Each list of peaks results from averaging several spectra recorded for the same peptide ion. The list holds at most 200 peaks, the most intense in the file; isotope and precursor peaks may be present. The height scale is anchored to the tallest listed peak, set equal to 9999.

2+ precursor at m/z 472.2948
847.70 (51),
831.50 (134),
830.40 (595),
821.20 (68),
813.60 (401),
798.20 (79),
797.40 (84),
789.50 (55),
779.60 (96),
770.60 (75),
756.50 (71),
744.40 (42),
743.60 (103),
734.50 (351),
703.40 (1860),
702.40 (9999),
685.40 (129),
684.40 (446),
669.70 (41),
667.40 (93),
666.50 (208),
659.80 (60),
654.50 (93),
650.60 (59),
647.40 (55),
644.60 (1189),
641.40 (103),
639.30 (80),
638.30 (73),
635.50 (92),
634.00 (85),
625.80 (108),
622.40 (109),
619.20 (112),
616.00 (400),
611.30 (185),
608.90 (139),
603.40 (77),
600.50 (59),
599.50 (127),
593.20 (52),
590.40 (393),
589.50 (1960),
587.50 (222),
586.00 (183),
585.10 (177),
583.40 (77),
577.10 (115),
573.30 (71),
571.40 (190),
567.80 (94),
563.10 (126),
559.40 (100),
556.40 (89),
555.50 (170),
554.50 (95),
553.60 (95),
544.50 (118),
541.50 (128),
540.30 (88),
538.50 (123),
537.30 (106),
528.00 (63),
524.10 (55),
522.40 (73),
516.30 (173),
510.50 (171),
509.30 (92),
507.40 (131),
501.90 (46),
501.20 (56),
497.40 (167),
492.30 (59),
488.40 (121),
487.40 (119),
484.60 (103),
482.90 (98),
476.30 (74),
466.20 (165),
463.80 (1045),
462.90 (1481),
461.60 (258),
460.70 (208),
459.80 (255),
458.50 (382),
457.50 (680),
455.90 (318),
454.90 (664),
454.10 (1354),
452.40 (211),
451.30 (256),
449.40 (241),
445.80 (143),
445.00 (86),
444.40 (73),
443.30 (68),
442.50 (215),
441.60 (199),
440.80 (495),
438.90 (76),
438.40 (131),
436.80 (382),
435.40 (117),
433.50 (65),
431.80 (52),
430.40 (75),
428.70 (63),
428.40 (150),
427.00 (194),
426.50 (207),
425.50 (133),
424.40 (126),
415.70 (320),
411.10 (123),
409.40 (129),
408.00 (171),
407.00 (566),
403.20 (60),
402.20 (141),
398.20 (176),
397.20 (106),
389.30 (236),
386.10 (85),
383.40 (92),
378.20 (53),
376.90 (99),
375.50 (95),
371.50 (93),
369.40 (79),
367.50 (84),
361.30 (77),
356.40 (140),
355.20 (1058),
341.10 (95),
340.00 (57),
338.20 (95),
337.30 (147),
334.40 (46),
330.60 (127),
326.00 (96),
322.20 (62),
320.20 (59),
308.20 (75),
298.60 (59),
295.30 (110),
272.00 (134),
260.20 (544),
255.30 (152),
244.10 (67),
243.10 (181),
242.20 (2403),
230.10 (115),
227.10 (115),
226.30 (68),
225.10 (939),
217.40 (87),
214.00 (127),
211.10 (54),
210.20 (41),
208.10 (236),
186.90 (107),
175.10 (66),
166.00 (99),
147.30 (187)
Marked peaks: 260.20 y2 | 389.30 y3 | 589.50 y5 | 702.40 y6 | 242.20 b2 | 355.20 b3 | 225.10 b2-NH3 | 451.30 b4-NH3 | 666.50 b6-H2O | 356.40 b3 isotope | 590.40 y5 isotope | 667.40 b6-H2O isotope | 703.40 y6 isotope
Proposed peptide: IQLLSELK
Probability: 50%
Competing matches: LQLLSEIK - 50%

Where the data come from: The analysed material came from Schizosaccharomyces pombe. Ions fragmented via CID. The fragment scans are low resolution (about ±0.5 m/z).